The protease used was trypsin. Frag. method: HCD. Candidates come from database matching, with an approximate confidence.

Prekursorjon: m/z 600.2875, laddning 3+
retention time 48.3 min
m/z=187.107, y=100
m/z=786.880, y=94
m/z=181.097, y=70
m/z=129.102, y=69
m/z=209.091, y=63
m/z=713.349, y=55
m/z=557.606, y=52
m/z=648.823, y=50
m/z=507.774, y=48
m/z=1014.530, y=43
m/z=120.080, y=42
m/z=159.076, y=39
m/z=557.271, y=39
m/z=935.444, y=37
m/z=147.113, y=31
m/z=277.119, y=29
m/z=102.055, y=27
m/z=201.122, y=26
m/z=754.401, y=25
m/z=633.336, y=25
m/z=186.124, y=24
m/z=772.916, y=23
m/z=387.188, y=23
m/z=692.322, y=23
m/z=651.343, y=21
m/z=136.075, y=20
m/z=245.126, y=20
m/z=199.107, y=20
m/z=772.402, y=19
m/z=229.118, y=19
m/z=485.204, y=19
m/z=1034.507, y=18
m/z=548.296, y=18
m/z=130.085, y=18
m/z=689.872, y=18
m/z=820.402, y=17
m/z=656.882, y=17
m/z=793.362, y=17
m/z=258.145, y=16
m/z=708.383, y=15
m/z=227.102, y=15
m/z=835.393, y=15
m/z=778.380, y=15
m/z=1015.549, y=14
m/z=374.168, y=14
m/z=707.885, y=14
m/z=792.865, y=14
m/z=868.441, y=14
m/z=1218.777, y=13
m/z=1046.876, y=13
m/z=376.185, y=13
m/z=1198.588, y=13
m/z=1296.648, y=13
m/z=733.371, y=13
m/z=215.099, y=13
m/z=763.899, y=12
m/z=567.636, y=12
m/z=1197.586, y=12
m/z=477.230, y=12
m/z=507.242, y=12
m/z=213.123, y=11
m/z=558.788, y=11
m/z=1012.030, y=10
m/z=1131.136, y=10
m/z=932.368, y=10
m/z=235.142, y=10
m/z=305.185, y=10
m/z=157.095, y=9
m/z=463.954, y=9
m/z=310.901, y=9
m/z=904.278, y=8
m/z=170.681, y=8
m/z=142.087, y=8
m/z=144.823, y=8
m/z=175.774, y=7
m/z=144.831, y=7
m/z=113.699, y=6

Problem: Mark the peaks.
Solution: 147.11 y1; 305.19 y3; 477.23 y5; 692.32 y7; 820.40 y8; 935.44 y9; 1034.51 y10; 1197.59 y11; 1296.65 y12; 648.82 y12++; 713.35 y13++; 786.88 y14++; 835.39 y15++; 557.27 y15+++; 227.10 b2; 374.17 b3; 129.10 y1-H2O; 130.09 y1-NH3; 778.38 y14-NH3++; 209.09 b2-H2O; 485.20 b4-H2O; 102.06 a1; 199.11 a2; 376.19 internal FEV; 120.08 imm. F; 136.08 imm. Y; 557.61 y15+++ isotope; 1198.59 y11 isotope

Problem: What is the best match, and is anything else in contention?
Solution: (+42.01)-SPFEVYVDKSQGDASK
Match confidence: almost certain, 99%